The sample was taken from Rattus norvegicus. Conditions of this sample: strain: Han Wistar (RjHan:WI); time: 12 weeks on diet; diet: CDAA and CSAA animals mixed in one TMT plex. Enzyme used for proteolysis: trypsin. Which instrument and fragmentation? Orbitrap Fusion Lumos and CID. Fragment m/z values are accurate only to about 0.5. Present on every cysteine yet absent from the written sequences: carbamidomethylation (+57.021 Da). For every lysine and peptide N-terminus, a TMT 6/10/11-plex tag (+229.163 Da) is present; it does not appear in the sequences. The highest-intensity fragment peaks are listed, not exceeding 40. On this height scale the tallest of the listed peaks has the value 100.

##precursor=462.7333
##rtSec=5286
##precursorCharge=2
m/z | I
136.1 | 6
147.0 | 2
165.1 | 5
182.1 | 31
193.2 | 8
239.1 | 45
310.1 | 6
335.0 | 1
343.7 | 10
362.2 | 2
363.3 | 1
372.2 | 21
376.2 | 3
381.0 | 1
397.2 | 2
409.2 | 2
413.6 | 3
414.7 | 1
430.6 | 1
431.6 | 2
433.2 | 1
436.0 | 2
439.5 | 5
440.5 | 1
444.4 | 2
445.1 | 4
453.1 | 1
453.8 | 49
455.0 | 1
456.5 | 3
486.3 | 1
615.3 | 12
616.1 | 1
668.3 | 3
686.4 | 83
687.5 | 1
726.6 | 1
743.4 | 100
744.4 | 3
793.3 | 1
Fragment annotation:
| m/z | ion |
|---|---|
| 182.1 | y1 |
| 239.1 | y2 |
| 310.1 | y3 |
| 372.2 | b2 |
| 615.3 | b4 |
| 686.4 | b5 |
| 743.4 | b6 |
| 165.1 | y1-NH3 |
| 668.3 | b5-H2O |
| 453.8 | p-H2O(2+) |
| 136.1 | Imm-Y |
| 616.1 | b4+i |
| 687.5 | b5+i |
| 744.4 | b6+i |
Best hit: AANEAGY
Confidence: almost certain, 99%
PTMs: only the fixed ones
Elemental formula: C37[13C]4H62N9[15N]O14
Calculated monoisotopic mass: 923.4552 Da
Precursor error: -3.4 ppm
Matched intensity: 85%
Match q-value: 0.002
Protein: 3-ketoacyl-CoA thiolase, mitochondrial (Acaa2, P13437)
Position in protein: 192-198
Protein's organism: Rattus norvegicus
Observed mass: 923.452 Da